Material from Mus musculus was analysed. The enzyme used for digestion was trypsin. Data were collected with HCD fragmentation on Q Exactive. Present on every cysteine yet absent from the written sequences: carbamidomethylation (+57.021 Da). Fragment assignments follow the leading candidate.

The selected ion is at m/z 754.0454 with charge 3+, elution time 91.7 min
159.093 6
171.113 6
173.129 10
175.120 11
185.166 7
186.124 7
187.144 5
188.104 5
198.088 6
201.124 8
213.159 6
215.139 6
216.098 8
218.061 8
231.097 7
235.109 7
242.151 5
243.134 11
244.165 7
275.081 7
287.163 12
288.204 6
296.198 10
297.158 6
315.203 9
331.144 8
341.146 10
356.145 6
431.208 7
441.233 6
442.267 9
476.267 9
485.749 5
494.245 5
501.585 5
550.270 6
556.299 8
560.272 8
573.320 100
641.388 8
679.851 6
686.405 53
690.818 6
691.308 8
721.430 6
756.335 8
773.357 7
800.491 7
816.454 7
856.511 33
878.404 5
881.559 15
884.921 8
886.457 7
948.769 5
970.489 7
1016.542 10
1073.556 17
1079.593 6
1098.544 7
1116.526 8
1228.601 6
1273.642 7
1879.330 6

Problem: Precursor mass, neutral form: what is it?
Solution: 2259.114 Da, where the mass equals 3 times (m/z − 1.00728).

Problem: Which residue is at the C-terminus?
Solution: That is arginine (R).

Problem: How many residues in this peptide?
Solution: Number of residues: 21.

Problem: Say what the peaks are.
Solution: y1 at 175.120; y2 at 288.204; y4 at 476.267; y5 at 573.320; y5 2+ at 287.163; y6 at 686.405; y8 at 856.511; y9 at 1016.542; y10 at 1073.556; y12 at 1273.642; b2 at 201.124; b4 at 442.267; b7 at 773.357; b3-H2O at 296.198; b7-NH3 at 756.335; a2 at 173.129; int(GL) at 171.113; int(LT-CO) at 187.144; int(LT) at 215.139; int(CG) at 218.061; int(TE) at 231.097; int(LQ) at 242.151; int(NC) at 275.081; int(CGL) at 331.144

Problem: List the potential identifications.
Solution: LSLQNCGLTEAGCGILPGMLR - 0.99

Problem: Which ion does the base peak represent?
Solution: The signal at m/z 573.320 corresponds to y5, namely the last 5 residues (PGMLR), charge 1+.

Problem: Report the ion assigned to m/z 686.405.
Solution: You are looking at y6 at m/z 686.405, which corresponds to the last 6 residues (LPGMLR), charge 1+.

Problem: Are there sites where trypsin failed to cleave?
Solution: None.